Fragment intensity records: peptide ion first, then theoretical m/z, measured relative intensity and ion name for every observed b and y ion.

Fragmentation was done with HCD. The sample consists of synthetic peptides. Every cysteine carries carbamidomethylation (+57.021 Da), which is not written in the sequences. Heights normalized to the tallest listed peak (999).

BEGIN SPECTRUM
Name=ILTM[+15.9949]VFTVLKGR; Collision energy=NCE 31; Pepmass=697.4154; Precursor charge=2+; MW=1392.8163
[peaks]
175.12 (int. 160) <y(1)>;
227.18 (int. 350) <b(2)>;
232.14 (int. 200) <y(2)>;
328.22 (int. 130) <b(3)>;
360.24 (int. 140) <y(3)>;
410.76 (int. 40) <y(7)++>;
460.29 (int. 100) <y(8)++>;
473.32 (int. 210) <y(4)>;
475.26 (int. 100) <b(4)>;
533.81 (int. 230) <y(9)++>;
572.39 (int. 170) <y(5)>;
574.33 (int. 70) <b(5)>;
584.33 (int. 929) <y(10)++>;
640.87 (int. 240) <y(11)++>;
673.44 (int. 480) <y(6)>;
721.40 (int. 30) <b(6)>;
820.50 (int. 999) <y(7)>;
919.57 (int. 559) <y(8)>;
921.51 (int. 30) <b(8)>;
1066.61 (int. 190) <y(9)>;
1167.66 (int. 310) <y(10)>;
1280.74 (int. 30) <y(11)>
END SPECTRUM

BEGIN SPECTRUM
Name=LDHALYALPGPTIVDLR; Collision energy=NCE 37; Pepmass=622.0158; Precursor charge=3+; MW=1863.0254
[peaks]
175.12 (int. 110) <y(1)>;
288.20 (int. 999) <y(2)>;
366.18 (int. 180) <b(3)>;
403.23 (int. 70) <y(3)>;
407.25 (int. 140) <y(7)++>;
437.21 (int. 330) <b(4)>;
484.28 (int. 90) <y(9)++>;
502.30 (int. 180) <y(4)>;
526.28 (int. 50) <b(10)++>;
550.30 (int. 230) <b(5)>;
615.38 (int. 210) <y(5)>;
713.36 (int. 210) <b(6)>;
716.43 (int. 230) <y(6)>;
784.40 (int. 360) <b(7)>;
813.48 (int. 230) <y(7)>;
870.50 (int. 430) <y(8)>;
897.48 (int. 70) <b(8)>;
967.56 (int. 370) <y(9)>
END SPECTRUM

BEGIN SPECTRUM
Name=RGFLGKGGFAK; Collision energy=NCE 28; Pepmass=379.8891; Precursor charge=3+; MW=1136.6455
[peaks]
147.11 (int. 310) <y(1)>;
214.13 (int. 50) <b(2)>;
218.15 (int. 190) <y(2)>;
304.18 (int. 70) <y(6)++>;
330.20 (int. 10) <b(6)++>;
332.69 (int. 80) <y(7)++>;
358.71 (int. 70) <b(7)++>;
361.20 (int. 709) <b(3)>;
365.22 (int. 60) <y(3)>;
387.22 (int. 80) <b(8)++>;
389.23 (int. 20) <y(8)++>;
422.24 (int. 110) <y(4)>;
460.76 (int. 100) <b(9)++>;
474.28 (int. 430) <b(4)>;
479.26 (int. 999) <y(5)>;
491.28 (int. 20) <y(10)++>;
496.28 (int. 80) <b(10)++>;
531.30 (int. 829) <b(5)>;
607.36 (int. 110) <y(6)>;
659.40 (int. 130) <b(6)>;
664.38 (int. 260) <y(7)>;
716.42 (int. 20) <b(7)>;
773.44 (int. 40) <b(8)>;
777.46 (int. 10) <y(8)>
END SPECTRUM

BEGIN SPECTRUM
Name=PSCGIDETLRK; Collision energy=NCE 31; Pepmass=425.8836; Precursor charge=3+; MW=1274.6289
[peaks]
147.11 (int. 519) <y(1)>;
185.09 (int. 240) <b(2)>;
259.18 (int. 250) <y(4)++>;
303.21 (int. 170) <y(2)>;
323.70 (int. 150) <y(5)++>;
345.12 (int. 150) <b(3)>;
381.21 (int. 190) <y(6)++>;
402.14 (int. 559) <b(4)>;
416.30 (int. 430) <y(3)>;
437.75 (int. 70) <y(7)++>;
466.26 (int. 180) <y(8)++>;
515.23 (int. 200) <b(5)>;
517.35 (int. 799) <y(4)>;
546.28 (int. 460) <y(9)++>;
589.80 (int. 529) <y(10)++>;
630.26 (int. 360) <b(6)>;
646.39 (int. 509) <y(5)>;
761.42 (int. 999) <y(6)>;
874.50 (int. 140) <y(7)>;
931.52 (int. 599) <y(8)>
END SPECTRUM

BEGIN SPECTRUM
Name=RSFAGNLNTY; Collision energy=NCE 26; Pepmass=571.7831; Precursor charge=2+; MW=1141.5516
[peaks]
182.08 (int. 380) <y(1)>;
244.14 (int. 20) <b(2)>;
283.13 (int. 529) <y(2)>;
317.16 (int. 40) <b(6)++>;
373.70 (int. 90) <b(7)++>;
391.21 (int. 50) <b(3)>;
397.17 (int. 60) <y(3)>;
430.72 (int. 40) <b(8)++>;
462.25 (int. 190) <b(4)>;
481.25 (int. 759) <b(9)++>;
510.26 (int. 20) <y(4)>;
519.27 (int. 90) <b(5)>;
633.31 (int. 579) <b(6)>;
746.39 (int. 799) <b(7)>;
860.44 (int. 999) <b(8)>;
961.48 (int. 380) <b(9)>
END SPECTRUM

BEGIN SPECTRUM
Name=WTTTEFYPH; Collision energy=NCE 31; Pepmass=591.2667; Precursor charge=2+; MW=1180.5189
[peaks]
156.08 (int. 230) <y(1)>;
253.13 (int. 999) <y(2)>;
288.13 (int. 120) <b(2)>;
416.19 (int. 120) <y(3)>;
563.26 (int. 110) <y(4)>;
692.30 (int. 80) <y(5)>;
793.35 (int. 110) <y(6)>;
894.40 (int. 220) <y(7)>;
995.45 (int. 120) <y(8)>
END SPECTRUM

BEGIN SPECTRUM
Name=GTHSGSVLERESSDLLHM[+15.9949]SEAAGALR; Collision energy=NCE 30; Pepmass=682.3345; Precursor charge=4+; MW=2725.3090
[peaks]
159.08 (int. 71) <b(2)>;
175.12 (int. 250) <y(1)>;
296.14 (int. 357) <b(3)>;
383.17 (int. 250) <b(4)>;
416.26 (int. 178) <y(4)>;
461.23 (int. 36) <y(9)++>;
487.30 (int. 214) <y(5)>;
529.76 (int. 642) <y(10)++>;
558.34 (int. 392) <y(6)>;
586.30 (int. 71) <y(11)++>;
602.63 (int. 321) <b(17)+++>;
620.31 (int. 107) <y(17)+++>;
626.29 (int. 107) <b(7)>;
651.64 (int. 178) <b(18)+++>;
663.32 (int. 250) <y(18)+++>;
664.32 (int. 107) <b(13)++>;
680.65 (int. 107) <b(19)+++>;
687.38 (int. 250) <y(7)>;
721.83 (int. 535) <b(14)++>;
723.67 (int. 107) <b(20)+++>;
739.37 (int. 71) <b(8)>;
747.35 (int. 143) <b(21)+++>;
763.05 (int. 36) <y(21)+++>;
774.41 (int. 999) <y(8)>;
778.37 (int. 464) <b(15)++>;
782.06 (int. 392) <y(22)+++>;
811.07 (int. 856) <y(23)+++>;
834.91 (int. 464) <b(16)++>;
851.41 (int. 36) <b(25)+++>;
856.75 (int. 107) <y(24)+++>;
903.44 (int. 107) <b(17)++>;
921.45 (int. 428) <y(9)>;
1058.50 (int. 71) <y(10)>
END SPECTRUM

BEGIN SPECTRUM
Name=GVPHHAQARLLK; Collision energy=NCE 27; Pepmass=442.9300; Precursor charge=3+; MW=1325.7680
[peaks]
147.11 (int. 28) <y(1)>;
157.10 (int. 127) <b(2)>;
400.26 (int. 42) <y(7)++>;
468.79 (int. 324) <y(8)++>;
537.32 (int. 183) <y(9)++>;
585.85 (int. 999) <y(10)++>;
590.84 (int. 14) <b(11)++>;
728.48 (int. 28) <y(6)>;
799.51 (int. 42) <y(7)>;
936.57 (int. 84) <y(8)>
END SPECTRUM